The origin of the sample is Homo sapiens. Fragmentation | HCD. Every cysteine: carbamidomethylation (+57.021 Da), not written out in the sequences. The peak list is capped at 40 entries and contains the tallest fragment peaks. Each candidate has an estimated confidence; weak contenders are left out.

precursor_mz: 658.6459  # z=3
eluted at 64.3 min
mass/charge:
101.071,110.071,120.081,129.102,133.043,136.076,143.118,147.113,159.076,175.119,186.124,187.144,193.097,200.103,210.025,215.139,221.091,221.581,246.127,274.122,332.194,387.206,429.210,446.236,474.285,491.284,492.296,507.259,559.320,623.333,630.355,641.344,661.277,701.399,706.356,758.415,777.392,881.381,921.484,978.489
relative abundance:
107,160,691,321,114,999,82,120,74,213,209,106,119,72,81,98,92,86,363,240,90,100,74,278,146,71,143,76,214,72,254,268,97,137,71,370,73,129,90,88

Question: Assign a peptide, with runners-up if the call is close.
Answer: CLLGCGFSTGYGAAINNAK
Confidence: almost certain

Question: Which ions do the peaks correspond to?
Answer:
147.11 → y1
332.19 → y3
446.24 → y4
559.32 → y5
630.36 → y6
701.40 → y7
758.42 → y8
921.48 → y9
978.49 → y10
274.12 → b2
387.21 → b3
661.28 → b6
129.10 → y1-H2O
429.21 → y4-NH3
133.04 → a1
246.13 → a2
159.08 → internal TG
193.10 → internal GY-CO
200.10 → internal GAA
221.09 → internal GY
120.08 → imm(F)
136.08 → imm(Y)

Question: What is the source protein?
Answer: All-trans-retinol dehydrogenase [NAD(+)] ADH4 (ADH4, P08319), residues 176 to 194.